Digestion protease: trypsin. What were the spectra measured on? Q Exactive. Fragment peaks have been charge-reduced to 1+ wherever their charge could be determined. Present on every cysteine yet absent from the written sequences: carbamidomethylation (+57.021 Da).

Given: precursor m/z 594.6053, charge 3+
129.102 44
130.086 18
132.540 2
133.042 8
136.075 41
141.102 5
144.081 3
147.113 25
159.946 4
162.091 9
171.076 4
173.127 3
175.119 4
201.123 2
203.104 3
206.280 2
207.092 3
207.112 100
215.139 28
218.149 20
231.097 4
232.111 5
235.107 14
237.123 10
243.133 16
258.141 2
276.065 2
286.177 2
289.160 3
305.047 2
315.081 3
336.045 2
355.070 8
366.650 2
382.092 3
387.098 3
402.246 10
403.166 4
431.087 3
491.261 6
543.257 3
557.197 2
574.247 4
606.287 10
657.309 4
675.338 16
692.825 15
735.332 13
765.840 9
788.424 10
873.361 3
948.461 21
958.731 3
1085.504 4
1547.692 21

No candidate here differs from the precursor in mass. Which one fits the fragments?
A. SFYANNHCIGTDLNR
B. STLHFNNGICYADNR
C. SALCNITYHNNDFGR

A.

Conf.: 0.99
Annotation:
m/z 133.042: Imm-C(cam)
m/z 136.075: Imm-Y
m/z 175.119: y1
m/z 207.112: a2
m/z 235.107: b2
m/z 289.160: y2
m/z 402.246: y3
m/z 543.257: y9²⁺
m/z 657.309: y11²⁺
m/z 675.338: y6
m/z 692.825: y12²⁺
m/z 765.840: y13-NH3²⁺
m/z 788.424: y7
m/z 948.461: y8
m/z 1085.504: y9
m/z 1547.692: y13